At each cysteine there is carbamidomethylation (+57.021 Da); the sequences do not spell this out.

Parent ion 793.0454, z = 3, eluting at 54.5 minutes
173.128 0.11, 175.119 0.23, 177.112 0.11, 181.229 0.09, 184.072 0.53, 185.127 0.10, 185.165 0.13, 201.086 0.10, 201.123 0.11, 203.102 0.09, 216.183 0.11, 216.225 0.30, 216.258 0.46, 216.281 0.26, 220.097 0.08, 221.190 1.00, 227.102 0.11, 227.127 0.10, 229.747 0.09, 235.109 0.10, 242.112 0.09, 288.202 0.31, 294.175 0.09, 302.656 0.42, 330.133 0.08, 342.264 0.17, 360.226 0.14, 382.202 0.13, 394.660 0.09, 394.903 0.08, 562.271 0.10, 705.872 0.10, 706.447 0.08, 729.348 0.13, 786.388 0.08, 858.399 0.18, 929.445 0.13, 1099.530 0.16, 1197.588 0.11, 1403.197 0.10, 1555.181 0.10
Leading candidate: GGSTIEALEDFTGGLAEYYDLR
Match confidence: 90%
Other candidates: none found
Molecular formula: C105H157N25O38
Precursor error: +0.9 ppm
Explained intensity: 23%
Bond coverage: 6 of 21
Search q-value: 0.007
Protein: Calpain A (EmuJ_000911200, A0A068Y9K5)
Position in protein: 263-284
Protein's organism: Echinococcus multilocularis
Precursor neutral mass: 2376.114 Da
Labelled peaks: y1 at 175.119, b3-H2O at 184.072, y2 at 288.202, y5 at 729.348, y6 at 858.399, y7 at 929.445, y9 at 1099.530

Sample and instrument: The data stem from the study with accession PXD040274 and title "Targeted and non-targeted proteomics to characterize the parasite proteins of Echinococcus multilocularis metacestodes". Species: Echinococcus multilocularis. Sample conditions: material: metacestode vesicle tissue; method: nanoLC C18, Q Exactive, data-dependent label-free. Proteins were proteolysed with trypsin. Fragmentation | HCD.